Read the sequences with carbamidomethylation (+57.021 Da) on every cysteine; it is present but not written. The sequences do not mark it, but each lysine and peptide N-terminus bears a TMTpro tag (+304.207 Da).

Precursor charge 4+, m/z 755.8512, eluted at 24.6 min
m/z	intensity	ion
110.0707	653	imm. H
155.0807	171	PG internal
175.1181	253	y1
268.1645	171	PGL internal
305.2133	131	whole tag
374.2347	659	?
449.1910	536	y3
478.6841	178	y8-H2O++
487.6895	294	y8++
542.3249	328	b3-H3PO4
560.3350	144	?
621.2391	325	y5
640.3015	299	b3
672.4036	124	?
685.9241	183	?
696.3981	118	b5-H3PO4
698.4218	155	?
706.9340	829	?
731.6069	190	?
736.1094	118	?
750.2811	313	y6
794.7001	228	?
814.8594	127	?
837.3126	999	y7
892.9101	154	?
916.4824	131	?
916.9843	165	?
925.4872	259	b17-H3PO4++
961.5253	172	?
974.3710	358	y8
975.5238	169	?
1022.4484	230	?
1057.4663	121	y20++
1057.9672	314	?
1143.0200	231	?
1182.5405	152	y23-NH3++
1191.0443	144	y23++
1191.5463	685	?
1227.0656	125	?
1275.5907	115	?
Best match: S(+79.97)PAPGLASGDRPPSVSSVHSEGDCNR 90%
Elemental formula: C114[13C]7H196N37[15N]2O47PS
Error: -0.8 ppm
Source protein: Nuclear receptor corepressor 2 (NCOR2, Q9Y618)
Protein's organism: Homo sapiens
Order not fixed by the main ion series: S1-A3, P4-L6, A7-V18, G22-D23, C24-N25

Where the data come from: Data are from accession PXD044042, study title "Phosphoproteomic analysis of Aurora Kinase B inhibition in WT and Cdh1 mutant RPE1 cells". The sample comes from Homo sapiens. Urea lysis, reduction/alkylation, LysC/trypsin digestion, TMT16 labelling, pooling, Fe-NTA phosphopeptide enrichment, StageTip desalting; hrMS2 on Orbitrap Eclipse (flow-through fractionated by basic reverse phase for RTS-SPS-MS3). The sample: strain: RPE1; material: cells; tmt mix: wild type and Cdh1 mutant, barasertib and untreated. Enzyme used for proteolysis: trypsin. Instrument: Orbitrap Eclipse; fragmentation: HCD.